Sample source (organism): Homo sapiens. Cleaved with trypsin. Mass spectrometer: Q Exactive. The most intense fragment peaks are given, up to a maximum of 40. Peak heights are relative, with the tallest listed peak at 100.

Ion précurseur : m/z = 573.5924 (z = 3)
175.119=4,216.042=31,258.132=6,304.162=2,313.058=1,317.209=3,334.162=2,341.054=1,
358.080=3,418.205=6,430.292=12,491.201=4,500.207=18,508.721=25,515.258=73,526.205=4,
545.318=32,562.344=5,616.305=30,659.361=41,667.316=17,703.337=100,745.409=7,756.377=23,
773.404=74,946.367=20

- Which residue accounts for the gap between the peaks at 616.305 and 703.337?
  They sit 87.032 apart, and that matches serine (S) (residue mass 87.032).

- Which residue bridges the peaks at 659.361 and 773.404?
  Observed 114.043, residue mass 114.043, matched to asparagine (N).

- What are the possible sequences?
  * [TMT6plex]-SLDNNY[Phospho]STPNER: 99%

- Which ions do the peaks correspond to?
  {"703.34": "y(6)", "773.40": "b(5)", "515.26": "y(4)", "659.36": "b(4)", "545.32": "b(3)", "216.04": "imm. Y(ph)", "616.31": "y(5)", "756.38": "b(5)-NH3", "946.37": "y(7)", "745.41": "a(5)", "418.21": "y(3)", "258.13": "y(4)^2", "175.12": "y(1)", "358.08": "int(NY[Phospho])", "304.16": "y(2)"}

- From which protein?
  Catenin delta-1 (CTNND1, O60716), residues 899 to 910.